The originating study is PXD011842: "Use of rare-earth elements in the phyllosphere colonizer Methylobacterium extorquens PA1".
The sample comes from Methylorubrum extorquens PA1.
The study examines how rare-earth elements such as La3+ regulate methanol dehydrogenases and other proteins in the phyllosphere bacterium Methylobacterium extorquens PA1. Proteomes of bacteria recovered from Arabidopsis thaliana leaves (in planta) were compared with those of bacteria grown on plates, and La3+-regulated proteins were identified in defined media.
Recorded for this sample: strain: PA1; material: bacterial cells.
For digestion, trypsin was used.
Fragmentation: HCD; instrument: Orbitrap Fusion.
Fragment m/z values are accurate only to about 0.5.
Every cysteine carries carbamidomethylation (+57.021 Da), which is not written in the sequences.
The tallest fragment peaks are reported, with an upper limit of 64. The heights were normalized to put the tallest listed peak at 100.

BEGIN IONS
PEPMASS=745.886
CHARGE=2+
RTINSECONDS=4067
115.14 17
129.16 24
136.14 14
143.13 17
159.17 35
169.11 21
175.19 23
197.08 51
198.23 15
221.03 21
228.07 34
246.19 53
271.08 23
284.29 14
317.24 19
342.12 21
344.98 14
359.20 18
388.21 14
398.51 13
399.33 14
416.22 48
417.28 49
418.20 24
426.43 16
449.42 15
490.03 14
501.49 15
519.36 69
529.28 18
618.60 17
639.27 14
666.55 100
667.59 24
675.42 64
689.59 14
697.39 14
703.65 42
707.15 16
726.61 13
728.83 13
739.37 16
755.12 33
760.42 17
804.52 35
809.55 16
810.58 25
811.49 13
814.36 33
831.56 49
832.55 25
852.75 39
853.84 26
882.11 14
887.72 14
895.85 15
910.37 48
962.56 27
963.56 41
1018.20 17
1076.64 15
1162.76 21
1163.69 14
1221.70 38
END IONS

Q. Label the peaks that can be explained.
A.
175.19 y1
246.19 y2
317.24 y3
703.65 y7
831.56 y8
962.56 y9
1162.76 y11
228.07 b3
416.22 b5
529.28 b6
143.13 a2
388.21 a5
501.49 a6
832.55 y8 M+1
1163.69 y11 M+1

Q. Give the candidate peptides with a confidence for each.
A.
1) GIGTSLMQASLDAAR, probability 0.98

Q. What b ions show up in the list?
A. b3, b5 and b6.